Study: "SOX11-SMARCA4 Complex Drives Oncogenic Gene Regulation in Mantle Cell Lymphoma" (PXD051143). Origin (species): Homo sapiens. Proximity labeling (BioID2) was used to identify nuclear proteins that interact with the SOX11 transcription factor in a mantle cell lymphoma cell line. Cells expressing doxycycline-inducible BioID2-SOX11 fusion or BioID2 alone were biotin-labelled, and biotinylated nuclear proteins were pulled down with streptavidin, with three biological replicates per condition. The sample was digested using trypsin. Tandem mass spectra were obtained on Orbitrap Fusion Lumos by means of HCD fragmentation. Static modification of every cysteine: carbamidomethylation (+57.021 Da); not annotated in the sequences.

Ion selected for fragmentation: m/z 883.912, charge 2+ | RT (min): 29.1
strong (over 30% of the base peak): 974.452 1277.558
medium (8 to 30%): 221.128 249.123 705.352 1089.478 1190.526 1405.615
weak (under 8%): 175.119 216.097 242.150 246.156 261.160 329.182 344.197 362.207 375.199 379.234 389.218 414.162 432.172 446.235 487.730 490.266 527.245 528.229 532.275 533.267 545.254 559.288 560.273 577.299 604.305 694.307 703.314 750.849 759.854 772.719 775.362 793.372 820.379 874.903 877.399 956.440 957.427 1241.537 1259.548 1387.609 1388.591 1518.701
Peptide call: TFLQSTDPGDTASAEAR
Match probability: 0.99
Elemental formula: C73H115N21O30; Neutral mass: 1765.809 Da; Residues whose order the peaks leave open: T1-F2
Interpreted peaks:
175.12	y_1
246.16	y_2
375.20	y_3
446.24	y_4
533.27	y_5
604.31	y_6
705.35	y_7
820.38	y_8
877.40	y_9
974.45	y_10
487.73	y_10++
1089.48	y_11
1190.53	y_12
1277.56	y_13
1405.62	y_14
703.31	y_14++
1518.70	y_15
759.85	y_15++
249.12	b_2
362.21	b_3
490.27	b_4
577.30	b_5
793.37	b_7
956.44	y_10-H2O
957.43	y_10-NH3
1259.55	y_13-H2O
1387.61	y_14-H2O
1388.59	y_14-NH3
694.31	y_14-H2O++
750.85	y_15-H2O++
344.20	b_3-H2O
559.29	b_5-H2O
560.27	b_5-NH3
775.36	b_7-H2O
221.13	a_2
874.90	p-H2O++
216.10	int(QS)
242.15	int(LQ)
261.16	int(FL)
329.18	int(LQS)
389.22	int(FLQ)
432.17	int(QSTD)